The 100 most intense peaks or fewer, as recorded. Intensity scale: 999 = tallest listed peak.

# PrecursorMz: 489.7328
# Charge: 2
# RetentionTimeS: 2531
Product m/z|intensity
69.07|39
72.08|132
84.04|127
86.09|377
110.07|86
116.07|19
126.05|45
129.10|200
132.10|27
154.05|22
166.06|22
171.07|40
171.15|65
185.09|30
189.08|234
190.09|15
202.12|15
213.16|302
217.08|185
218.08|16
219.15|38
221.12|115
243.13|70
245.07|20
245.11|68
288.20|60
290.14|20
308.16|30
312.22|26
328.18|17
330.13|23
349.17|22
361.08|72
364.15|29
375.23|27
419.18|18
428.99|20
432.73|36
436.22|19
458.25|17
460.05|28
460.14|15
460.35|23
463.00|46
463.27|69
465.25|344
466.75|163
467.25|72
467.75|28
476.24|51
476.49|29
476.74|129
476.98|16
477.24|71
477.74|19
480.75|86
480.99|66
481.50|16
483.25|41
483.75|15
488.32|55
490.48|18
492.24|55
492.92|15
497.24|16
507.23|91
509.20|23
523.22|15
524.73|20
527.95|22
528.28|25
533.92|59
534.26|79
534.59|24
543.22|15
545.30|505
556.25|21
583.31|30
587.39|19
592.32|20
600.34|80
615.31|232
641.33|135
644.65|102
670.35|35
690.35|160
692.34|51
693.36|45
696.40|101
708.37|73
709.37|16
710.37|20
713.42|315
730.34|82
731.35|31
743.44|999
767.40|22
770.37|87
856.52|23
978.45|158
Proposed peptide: TFDPVEDR
How sure: 90%
Modifications: none | Elemental formula: C42H63N11O16 | Calculated mass: 977.4454 Da | Precursor error: +5.7 ppm | Intensity explained: 7% | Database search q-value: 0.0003 | Order taken from the database: T1-F2, P4-E6, D7-R8
Ion assignments:
m/z 290.14: y2
m/z 308.16: y5++
m/z 364.15: b3
m/z 615.31: y5
m/z 730.34: y6
m/z 731.35: y6 iso1
m/z 978.45: prec

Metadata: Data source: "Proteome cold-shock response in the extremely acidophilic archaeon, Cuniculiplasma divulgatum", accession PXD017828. This sample is of Cuniculiplasma divulgatum origin. Sample details: strain: S5 (JCM 30642T); material: cells; medium: modified DSMZ medium 88. The enzyme used for digestion was trypsin.